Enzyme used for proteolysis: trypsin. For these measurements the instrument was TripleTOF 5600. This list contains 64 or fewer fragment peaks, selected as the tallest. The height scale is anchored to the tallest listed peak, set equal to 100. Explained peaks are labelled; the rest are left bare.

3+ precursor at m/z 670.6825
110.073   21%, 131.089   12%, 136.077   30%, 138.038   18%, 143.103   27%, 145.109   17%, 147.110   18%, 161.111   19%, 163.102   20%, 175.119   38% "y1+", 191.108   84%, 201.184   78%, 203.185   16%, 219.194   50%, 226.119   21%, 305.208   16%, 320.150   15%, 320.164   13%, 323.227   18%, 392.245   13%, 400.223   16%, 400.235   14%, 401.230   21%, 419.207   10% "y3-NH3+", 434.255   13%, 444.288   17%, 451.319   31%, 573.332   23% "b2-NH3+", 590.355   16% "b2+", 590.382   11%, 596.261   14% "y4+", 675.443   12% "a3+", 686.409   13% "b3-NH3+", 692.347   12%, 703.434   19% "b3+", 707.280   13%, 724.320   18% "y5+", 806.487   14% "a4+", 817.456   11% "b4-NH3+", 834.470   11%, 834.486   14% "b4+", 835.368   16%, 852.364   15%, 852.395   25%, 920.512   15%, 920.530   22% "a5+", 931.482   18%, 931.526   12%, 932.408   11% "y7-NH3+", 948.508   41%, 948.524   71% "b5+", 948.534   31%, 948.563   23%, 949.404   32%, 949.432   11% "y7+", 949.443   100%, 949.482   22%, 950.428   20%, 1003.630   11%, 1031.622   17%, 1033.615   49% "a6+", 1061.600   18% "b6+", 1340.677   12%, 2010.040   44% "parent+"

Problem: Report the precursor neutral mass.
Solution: Multiplying (m/z − 1.00728) by 3 gives a neutral mass of 2009.026 Da.

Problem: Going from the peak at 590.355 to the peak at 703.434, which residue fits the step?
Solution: The residue matching the gap of 113.079 is leucine or isoleucine (L/I), residue mass 113.084.

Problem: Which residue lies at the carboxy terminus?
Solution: The residue is arginine (R).

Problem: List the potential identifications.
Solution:
1) (itraq8)-RELMNLPQQC(cam)NFR: confident

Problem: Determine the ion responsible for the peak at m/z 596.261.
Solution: For m/z 596.261, the assignment is y4+: the last 4 residues (CNFR), charge 1+.

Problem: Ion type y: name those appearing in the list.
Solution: y1, y4, y5 and y7.

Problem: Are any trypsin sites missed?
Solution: 1, after R1.